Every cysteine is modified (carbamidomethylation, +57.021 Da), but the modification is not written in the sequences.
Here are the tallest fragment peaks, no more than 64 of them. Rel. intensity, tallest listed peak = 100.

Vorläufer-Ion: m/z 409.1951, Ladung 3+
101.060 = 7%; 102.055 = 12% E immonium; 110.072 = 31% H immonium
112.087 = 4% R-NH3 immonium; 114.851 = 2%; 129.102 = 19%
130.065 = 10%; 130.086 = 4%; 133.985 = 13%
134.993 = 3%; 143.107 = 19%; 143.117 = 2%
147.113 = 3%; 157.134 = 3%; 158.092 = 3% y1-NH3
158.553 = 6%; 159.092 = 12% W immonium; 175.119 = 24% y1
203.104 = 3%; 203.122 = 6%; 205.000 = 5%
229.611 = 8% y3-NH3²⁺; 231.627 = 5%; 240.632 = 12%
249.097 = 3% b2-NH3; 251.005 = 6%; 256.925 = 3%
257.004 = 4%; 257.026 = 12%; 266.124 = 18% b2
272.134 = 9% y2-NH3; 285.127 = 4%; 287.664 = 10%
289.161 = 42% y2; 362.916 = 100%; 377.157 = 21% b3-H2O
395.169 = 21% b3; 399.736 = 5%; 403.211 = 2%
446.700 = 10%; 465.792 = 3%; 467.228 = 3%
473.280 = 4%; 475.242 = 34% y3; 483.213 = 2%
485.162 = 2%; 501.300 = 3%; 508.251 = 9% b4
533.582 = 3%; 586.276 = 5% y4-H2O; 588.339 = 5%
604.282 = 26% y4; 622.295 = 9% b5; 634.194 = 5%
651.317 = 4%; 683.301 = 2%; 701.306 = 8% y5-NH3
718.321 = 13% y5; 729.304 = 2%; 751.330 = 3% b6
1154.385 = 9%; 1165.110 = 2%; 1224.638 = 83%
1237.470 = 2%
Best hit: HQEINEWNR (99%)
Modified residues: none
Calculated monoisotopic mass: 1224.5636 Da
Precursor error: -0.1 ppm
Intensity explained: 43%
Neutral mass: 1224.563 Da
Residues the ladder does not order: H1-Q2

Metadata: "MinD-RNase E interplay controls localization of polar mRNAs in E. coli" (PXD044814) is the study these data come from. Sample: Escherichia coli. Sample conditions: strain: chi1488 (minicell-producing); material: minicells (cell poles); extract: anti-GFP pull-down of MS2-GFP-bound RNA, on-bead tryptic digest. The proteins were cleaved with trypsin. Instrument = Q Exactive Plus. Fragments with a clear isotope pattern were recalculated as singly charged ions.